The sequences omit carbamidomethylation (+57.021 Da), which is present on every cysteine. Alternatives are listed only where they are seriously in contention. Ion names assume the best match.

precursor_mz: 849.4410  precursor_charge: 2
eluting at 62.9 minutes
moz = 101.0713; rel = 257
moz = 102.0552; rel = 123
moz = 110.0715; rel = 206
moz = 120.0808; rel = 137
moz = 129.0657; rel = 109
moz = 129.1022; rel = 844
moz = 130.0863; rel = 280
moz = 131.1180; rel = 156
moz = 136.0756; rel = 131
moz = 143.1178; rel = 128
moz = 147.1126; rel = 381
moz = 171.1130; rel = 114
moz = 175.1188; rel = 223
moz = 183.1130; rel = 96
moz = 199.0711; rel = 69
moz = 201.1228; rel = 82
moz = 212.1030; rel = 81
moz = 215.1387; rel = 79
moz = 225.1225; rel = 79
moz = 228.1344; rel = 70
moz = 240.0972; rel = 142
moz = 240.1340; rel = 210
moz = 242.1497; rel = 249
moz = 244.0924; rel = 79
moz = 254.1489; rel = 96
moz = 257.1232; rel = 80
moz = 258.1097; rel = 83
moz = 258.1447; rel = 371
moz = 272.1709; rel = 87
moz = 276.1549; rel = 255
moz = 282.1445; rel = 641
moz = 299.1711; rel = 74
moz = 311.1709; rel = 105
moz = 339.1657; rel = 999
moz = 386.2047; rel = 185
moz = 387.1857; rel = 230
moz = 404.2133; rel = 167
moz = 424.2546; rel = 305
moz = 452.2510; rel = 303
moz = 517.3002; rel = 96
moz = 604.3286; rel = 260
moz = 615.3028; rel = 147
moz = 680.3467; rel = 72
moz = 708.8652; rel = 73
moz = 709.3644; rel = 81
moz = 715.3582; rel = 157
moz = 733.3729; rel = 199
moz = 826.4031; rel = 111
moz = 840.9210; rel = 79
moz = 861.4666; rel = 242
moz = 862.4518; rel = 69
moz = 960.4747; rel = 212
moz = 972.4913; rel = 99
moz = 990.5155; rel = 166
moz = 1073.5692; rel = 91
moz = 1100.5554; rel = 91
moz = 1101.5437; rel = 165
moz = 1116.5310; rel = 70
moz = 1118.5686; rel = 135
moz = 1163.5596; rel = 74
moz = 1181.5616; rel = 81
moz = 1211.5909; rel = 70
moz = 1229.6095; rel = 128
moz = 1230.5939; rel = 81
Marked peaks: {"101.0713": "Q immonium", "102.0552": "E immonium", "129.0657": "internal AG", "129.1022": "y1-H2O", "130.0863": "y1-NH3", "143.1178": "internal VA-CO", "147.1126": "y1", "171.1130": "internal VA", "183.1130": "a2", "201.1228": "internal SL", "228.1344": "internal VAG", "240.0972": "internal QE-H2O", "242.1497": "internal LQ", "254.1489": "a3", "257.1232": "internal QQ", "258.1097": "internal QE", "258.1447": "y2-H2O", "276.1549": "y2", "282.1445": "b3", "299.1711": "internal GLQ", "311.1709": "a4", "339.1657": "b4", "386.2047": "y3-H2O", "387.1857": "y3-NH3", "404.2133": "y3", "424.2546": "a5", "452.2510": "b5", "517.3002": "y4", "604.3286": "y5", "615.3028": "y10-NH3(2+)", "708.8652": "y12(2+)", "709.3644": "y12(2+)+i", "715.3582": "y6-H2O", "733.3729": "y6", "840.9210": "p-NH3(2+)", "861.4666": "y7", "972.4913": "y8-H2O", "990.5155": "y8", "1100.5554": "y9-H2O", "1101.5437": "y9-NH3", "1118.5686": "y9", "1163.5596": "b11-H2O", "1229.6095": "y10-NH3"}
Candidate sequences: {"(-17.03)-QVAGLQQEKESLQEK": "almost certain"}
Modified residues: cyclisation to pyroglutamate on the N-terminus
Theoretical neutral mass: 1696.8632 Da
Precursor mass error: +2.5 ppm
Explained intensity: 79%
Source protein: FYVE and coiled-coil domain-containing protein 1 (FYCO1, Q9BQS8)
Protein positions: 950-964
Species: Homo sapiens
Measured neutral mass: 1696.867 Da
Stretches of unproven order: Q1-A3

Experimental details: The sample derives from Homo sapiens. Sample details: strain: ZR-75-1; material: cultured breast cancer cells; health: breast carcinoma cell line; method: label-free LC-MS/MS, Q Exactive. The sample was digested using trypsin. Fragmentation method: HCD.